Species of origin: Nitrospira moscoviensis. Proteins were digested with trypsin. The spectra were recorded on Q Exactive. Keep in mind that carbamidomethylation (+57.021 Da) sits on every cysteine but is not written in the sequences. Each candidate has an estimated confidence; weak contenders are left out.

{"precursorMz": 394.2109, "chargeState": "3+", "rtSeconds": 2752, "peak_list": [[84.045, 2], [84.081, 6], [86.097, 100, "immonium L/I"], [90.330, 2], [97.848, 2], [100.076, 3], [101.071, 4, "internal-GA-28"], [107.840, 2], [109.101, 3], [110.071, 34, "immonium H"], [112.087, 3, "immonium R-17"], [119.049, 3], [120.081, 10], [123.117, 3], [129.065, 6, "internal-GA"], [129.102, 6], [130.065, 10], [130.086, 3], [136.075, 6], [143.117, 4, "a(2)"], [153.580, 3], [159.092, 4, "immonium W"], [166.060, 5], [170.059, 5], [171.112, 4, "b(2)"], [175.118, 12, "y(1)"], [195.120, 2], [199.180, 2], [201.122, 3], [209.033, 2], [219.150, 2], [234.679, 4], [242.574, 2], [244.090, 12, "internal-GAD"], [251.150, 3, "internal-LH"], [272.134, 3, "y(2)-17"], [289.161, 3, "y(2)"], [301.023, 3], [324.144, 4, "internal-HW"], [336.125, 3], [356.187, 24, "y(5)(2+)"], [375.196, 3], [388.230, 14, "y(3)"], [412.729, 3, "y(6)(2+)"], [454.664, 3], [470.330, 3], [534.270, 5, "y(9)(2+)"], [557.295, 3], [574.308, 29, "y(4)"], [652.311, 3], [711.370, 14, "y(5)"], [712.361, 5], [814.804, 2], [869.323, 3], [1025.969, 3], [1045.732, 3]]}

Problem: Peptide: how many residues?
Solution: Residue count: 10.

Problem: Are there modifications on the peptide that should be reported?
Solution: Nope.

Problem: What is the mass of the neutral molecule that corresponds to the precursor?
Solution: Take the m/z, subtract 1.00728, multiply what remains by 3, and you get 1179.611 Da.

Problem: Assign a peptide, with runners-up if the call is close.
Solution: LGADLHWVNR, probability 0.99